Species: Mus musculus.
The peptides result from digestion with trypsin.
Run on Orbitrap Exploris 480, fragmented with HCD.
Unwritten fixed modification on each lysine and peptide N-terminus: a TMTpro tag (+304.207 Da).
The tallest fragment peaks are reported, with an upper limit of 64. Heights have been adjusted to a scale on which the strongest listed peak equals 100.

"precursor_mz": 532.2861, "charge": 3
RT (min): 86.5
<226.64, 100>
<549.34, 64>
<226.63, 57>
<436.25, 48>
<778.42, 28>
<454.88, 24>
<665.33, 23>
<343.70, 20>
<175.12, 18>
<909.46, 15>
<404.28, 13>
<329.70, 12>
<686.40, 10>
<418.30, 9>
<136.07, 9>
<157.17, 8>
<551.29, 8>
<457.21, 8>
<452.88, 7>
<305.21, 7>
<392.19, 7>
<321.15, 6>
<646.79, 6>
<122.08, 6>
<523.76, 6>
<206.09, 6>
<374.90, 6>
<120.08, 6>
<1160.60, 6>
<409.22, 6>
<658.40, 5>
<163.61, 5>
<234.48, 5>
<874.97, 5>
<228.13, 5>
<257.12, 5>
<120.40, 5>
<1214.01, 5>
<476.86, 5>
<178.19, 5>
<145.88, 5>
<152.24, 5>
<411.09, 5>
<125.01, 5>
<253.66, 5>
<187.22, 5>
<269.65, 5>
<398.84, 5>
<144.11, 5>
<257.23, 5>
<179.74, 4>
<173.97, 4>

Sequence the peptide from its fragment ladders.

With a charge of 3+, the precursor at m/z 532.2861 amounts to 1593.836 Da as a neutral molecule.

In the y series, reading runs from the C-terminus and begins at water plus a proton (19.018):
y1 175.12: +156.10 = R
y3 409.22: +234.10 = a gap that could be A + Y, or F + S, or H + P
y5 551.29: +142.07 = a mass that would fit A + A
y6 665.33: +114.04 = N
y7 778.42: +113.09 = L/I
y8 909.46: +131.04 = M
From: last y ion; to: whole peptide (MH+); difference: 685.38 = residues left unassigned

Take a proton (1.007) as the start and read the b series from the N-terminus:
b1 436.25: +435.24 = M with the terminal +304.21
b2 549.34: +113.09 = L/I
b3 686.40: +137.06 = H

Reading, N- to C-terminus: MLHMLN[gap 142.07][gap 234.10]R (unresolved stretches are given as masses). L = Leu or Ile.

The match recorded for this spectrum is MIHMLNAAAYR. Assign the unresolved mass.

142.07: AA, 142.074 by calculation
234.10: AY, 234.100 by calculation
The whole peptide comes to 1593.844 Da, against 1593.836 measured.

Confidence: 99%
Fragment annotation: 136.07 imm Y, 175.12 y1, 228.13 internal LN, 257.12 internal NAA, 305.21 intact tag, 321.15 y2-NH3, 343.70 b3^2+, 392.19 y3-NH3, 409.22 y3, 436.25 b1, 523.76 y9^2+, 549.34 b2, 551.29 y5, 658.40 a3, 665.33 y6, 686.40 b3, 778.42 y7, 909.46 y8